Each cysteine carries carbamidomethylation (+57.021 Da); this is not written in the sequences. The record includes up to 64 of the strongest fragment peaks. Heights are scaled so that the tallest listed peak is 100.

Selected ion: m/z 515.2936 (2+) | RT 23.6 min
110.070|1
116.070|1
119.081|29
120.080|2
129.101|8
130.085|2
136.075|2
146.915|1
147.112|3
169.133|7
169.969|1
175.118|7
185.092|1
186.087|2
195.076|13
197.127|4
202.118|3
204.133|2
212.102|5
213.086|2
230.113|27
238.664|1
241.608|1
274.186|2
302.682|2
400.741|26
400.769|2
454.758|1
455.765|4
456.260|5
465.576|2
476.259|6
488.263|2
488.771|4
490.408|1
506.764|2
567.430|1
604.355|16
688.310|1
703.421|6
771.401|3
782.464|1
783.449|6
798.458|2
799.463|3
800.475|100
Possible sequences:
1) TQPVKW[+15.9949]VR [0.90]
Elemental formula: C47H76N14O12
Theoretical neutral mass: 1028.5767 Da
Mass error: -3.9 ppm
Intensity explained: 69%
Backbone bonds with an ion: 6 of 7
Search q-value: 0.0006
Residues whose order the peaks leave open: T1-Q2
Labelled peaks:
800.475,y6
230.113,b2
400.741,y6²⁺
604.355,y4
175.118,y1
169.133,int. PV-CO
703.421,y5
783.449,y6-NH3
476.259,y3
456.260,y7-NH3²⁺
212.102,b2-H2O
197.127,int. PV
202.118,a2
213.086,b2-NH3
302.682,y4²⁺
274.186,y2

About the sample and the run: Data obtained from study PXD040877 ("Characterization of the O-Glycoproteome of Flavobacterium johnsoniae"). Biological source: Flavobacterium johnsoniae UW101. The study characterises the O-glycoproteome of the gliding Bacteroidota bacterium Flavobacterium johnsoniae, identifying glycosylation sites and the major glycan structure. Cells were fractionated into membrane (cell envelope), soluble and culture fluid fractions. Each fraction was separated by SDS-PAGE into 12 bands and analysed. Recorded for this sample: strain: UW101; extract: SDS-PAGE gel bands, trypsin digest. Digested with trypsin. Run on Orbitrap Fusion Lumos.